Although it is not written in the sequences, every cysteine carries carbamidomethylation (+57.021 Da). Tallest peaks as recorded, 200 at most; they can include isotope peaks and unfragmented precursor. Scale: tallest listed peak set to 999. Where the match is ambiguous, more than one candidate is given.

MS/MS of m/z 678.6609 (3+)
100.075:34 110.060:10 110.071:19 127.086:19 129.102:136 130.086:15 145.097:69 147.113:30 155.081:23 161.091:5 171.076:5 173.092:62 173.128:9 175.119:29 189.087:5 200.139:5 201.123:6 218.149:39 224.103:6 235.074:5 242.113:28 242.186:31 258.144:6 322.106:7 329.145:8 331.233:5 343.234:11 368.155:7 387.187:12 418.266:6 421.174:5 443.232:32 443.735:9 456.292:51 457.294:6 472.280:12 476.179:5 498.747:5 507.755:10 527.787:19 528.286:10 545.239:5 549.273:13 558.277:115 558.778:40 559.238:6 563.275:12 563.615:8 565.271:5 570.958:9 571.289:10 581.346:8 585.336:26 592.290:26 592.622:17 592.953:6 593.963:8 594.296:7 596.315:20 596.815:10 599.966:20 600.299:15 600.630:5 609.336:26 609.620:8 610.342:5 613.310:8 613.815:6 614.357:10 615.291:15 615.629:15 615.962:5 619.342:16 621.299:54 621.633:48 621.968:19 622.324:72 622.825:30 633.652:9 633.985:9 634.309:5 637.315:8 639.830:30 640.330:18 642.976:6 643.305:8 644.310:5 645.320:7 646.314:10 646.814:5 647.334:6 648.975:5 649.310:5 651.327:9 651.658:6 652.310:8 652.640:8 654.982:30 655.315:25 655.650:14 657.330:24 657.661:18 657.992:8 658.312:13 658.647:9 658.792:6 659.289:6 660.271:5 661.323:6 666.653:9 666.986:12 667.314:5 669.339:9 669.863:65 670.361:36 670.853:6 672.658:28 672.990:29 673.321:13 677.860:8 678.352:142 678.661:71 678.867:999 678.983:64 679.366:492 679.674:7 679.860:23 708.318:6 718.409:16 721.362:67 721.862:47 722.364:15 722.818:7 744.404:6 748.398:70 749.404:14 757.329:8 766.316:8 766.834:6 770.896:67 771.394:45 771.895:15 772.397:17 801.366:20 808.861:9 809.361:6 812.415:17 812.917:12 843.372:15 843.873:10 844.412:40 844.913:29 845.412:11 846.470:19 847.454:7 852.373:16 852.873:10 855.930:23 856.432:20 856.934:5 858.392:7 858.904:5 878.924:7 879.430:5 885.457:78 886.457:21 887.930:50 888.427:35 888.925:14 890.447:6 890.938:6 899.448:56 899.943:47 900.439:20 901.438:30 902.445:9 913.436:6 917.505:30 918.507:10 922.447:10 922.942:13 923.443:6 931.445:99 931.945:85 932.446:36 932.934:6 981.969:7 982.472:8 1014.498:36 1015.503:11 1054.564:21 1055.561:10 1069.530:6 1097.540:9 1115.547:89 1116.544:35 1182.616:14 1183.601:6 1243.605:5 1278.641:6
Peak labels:
imm(H) 110.071
y1-H2O 129.102
y1-NH3 130.086
a2 145.097
y1 147.113
b2-H2O 155.081
b2 173.092
y2-H2O 200.139
y2-NH3 201.123
y2 218.149
b3-H2O 242.113
y5-NH3++ 258.144
internal SSM[Oxidation] 322.106
b4-H2O 329.145
y3 331.233
y4 418.266
internal SSM[Oxidation]V 421.174
b5-H2O 476.179
y10++ 527.787
y10++ iso1 528.286
b10++ 559.238
y16+++ 592.290
y16+++ iso1 592.622
y16+++ iso2 592.953
y11++ 596.315
y11++ iso1 596.815
y6 619.342
y17+++ 621.299
y17+++ iso1 621.633
y17+++ iso2 621.968
y12++ 639.830
y12++ iso1 640.330
y18+++ 654.982
y18+++ iso1 655.315
y18+++ iso2 655.650
precursor-CH4SO+++ 657.330
precursor-CH4SO+++ iso1 657.661
precursor-CH4SO+++ iso2 657.992
b12++ 658.792
b12++ iso1 659.289
precursor-H2O+++ 672.658
precursor-H2O+++ iso1 672.990
precursor-H2O+++ iso2 673.321
precursor+++ 678.661
b13++ 708.318
y7 718.409
y13++ 721.362
y13++ iso1 721.862
y13++ iso2 722.364
y14++ 770.896
y14++ iso1 771.394
y14++ iso2 771.895
b15++ 808.861
b15++ iso1 809.361
y15-CH4SO++ 812.415
y15-CH4SO++ iso1 812.917
b16-H2O++ 843.372
b16-H2O++ iso1 843.873
y15++ 844.412
y15++ iso1 844.913
y15++ iso2 845.412
y8 846.470
b16++ 852.373
b16++ iso1 852.873
y16-CH4SO++ 855.930
y16-CH4SO++ iso1 856.432
y16-CH4SO++ iso2 856.934
y16-H2O++ 878.924
y16-H2O++ iso1 879.430
y16++ 887.930
y16++ iso1 888.427
y16++ iso2 888.925
y17-CH4SO++ 899.448
y17-CH4SO++ iso1 899.943
y17-CH4SO++ iso2 900.439
y9 917.505
y9 iso1 918.507
y17-H2O++ 922.447
y17-H2O++ iso1 922.942
y17-H2O++ iso2 923.443
y17++ 931.445
y17++ iso1 931.945
y17++ iso2 932.446
y18++ 981.969
y18++ iso1 982.472
y10 1054.564
y10 iso1 1055.561
Hits:
#1 ATSSM[Oxidation]VYSHHAQVSNSIAK (prob. 0.99)
Mods: oxidation on M5
Formula: C85H136N26O30S
Monoisotopic mass: 2032.9636 Da
Precursor mass error: -1.4 ppm
Matched intensity: 39%
Bonds covered: 17 of 18
Precursor neutral mass: 2032.961 Da
Further peaks fit a co-eluting peptide: IKTEHYEPAIR [z=2] - y1 175.119, b2 242.186, b3 343.234, y4 456.292, b4 472.280, y5 585.336, b5 609.336, y6 748.398, b6 772.397, y7 885.457, b7 901.438, y8 1014.498, b9 1069.530, y9 1115.547, b10 1182.616

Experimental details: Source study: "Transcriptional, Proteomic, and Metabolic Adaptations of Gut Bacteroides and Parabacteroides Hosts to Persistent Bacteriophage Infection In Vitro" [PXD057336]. Proteolysis: trypsin. The spectra come from Orbitrap Exploris 480, and fragmentation was by HCD.